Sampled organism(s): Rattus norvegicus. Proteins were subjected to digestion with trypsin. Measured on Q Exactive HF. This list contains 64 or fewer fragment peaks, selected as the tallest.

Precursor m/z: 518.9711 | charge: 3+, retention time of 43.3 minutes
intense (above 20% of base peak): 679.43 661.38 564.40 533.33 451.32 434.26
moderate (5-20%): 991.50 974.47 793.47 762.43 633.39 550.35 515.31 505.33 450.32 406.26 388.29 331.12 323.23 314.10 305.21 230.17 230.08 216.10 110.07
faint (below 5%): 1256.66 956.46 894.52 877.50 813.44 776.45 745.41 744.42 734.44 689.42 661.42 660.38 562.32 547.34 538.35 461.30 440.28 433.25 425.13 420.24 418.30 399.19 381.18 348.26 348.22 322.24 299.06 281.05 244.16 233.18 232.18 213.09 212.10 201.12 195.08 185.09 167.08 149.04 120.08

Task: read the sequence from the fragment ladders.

In neutral form, the 3+ precursor at m/z 518.9711 has a mass of 1553.891 Da.

The y series goes from the C-terminus, and its starting value is water plus a proton (19.018):
y1 451.32: +432.30 = K(+304.21)
y2 564.40: +113.08 = L/I
y3 679.43: +115.03 = D
y4 793.47: +114.04 = N
y5 894.52: +101.05 = T
MH+ - last y ion: 660.38 = a gap, not read here

Reading the b ions from the N-terminus, with a proton (1.007) as the start:
b1 434.26: +433.25 = E with the terminal +304.21
b2 533.33: +99.07 = V
b3 661.38: +128.05 = Q
b4 762.43: +101.05 = T
b6 991.50: +229.07 = a gap that fits D + N (order open)
What remains between the final b ion and the whole peptide (MH+, less water)? 545.39 = a gap that fits K(+304.21) + L/I (order open)

The spectrum is assigned to (tmtpro)-EVQTNDLK(tmtpro), calculated mass 1553.891 Da. The masses do not tell L from I, so that choice is not read from the ladders.

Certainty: 0.99
Labelled peaks: 216.10 internal-TN, 230.08 internal-ND, 305.21 tag ion, 331.12 internal-TND, 406.26 a1, 434.26 b1, 451.32 y1, 505.33 a2, 515.31 b2-H2O, 533.33 b2, 564.40 y2, 633.39 a3, 661.38 b3, 661.42 y3-H2O, 679.43 y3, 734.44 a4, 744.42 b4-H2O, 745.41 b4-NH3, 762.43 b4, 776.45 y4-NH3, 793.47 y4, 877.50 y5-NH3, 894.52 y5, 974.47 b6-NH3, 991.50 b6